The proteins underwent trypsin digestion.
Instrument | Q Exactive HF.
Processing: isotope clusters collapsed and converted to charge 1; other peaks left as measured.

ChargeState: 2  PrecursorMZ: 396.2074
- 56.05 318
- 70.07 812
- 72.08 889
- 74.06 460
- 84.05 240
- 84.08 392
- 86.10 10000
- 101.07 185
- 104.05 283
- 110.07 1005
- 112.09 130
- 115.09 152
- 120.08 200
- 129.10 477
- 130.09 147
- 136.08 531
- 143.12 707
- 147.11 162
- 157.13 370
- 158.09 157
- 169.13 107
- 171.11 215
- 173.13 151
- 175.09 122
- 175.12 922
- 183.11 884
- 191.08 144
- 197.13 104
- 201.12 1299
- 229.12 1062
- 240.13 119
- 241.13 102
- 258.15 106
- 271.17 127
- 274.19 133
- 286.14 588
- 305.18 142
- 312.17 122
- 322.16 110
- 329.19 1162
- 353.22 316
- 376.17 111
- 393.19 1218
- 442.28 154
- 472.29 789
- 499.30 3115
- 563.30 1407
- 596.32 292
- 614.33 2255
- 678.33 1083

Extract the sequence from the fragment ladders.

The precursor has m/z 396.2074 and charge 2+, which gives a neutral mass of 790.400 Da.

y-ion series, C-terminus onward, starting at 19.018 (water plus a proton):
y1 175.12: +156.10 = R
y2 322.16: +147.04 = M(+15.99)
y3 393.19: +71.03 = A
y5 563.30: +170.11 = perhaps A + V, or G + L/I (order unknown)
y6 678.33: +115.03 = D
The whole peptide (MH+) lies 113.08 above the last y ion, matching L/I

The b-ion series, read from the N-terminus, with a start of 1.007 (one proton):
b2 229.12: +228.11 = perhaps D + L/I, or E + V, or M + P (order unknown)
b3 286.14: +57.02 = G

Across the two ladders, b 286.14 to the complement of y 393.19: 113.08 = L/I

Match = LDGIAM(ox)R, mass (calc.) = 790.401 Da. The masses do not tell L from I, so that choice is not read from the ladders.

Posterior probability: 0.99
What each peak is: 86.10: imm(L/I), 104.05: imm(M), 112.09: imm(R-NH3), 143.12: int. GI-CO, 158.09: y1-NH3+, 171.11: int. GI, 175.12: y1+, 201.12: a2+, 229.12: b2+, 286.14: b3+, 322.16: y2+, 329.19: y3-CH4SO+, 376.17: y3-NH3+, 393.19: y3+, 442.28: y4-CH4SO+, 499.30: y5-CH4SO+, 563.30: y5+, 614.33: y6-CH4SO+, 678.33: y6+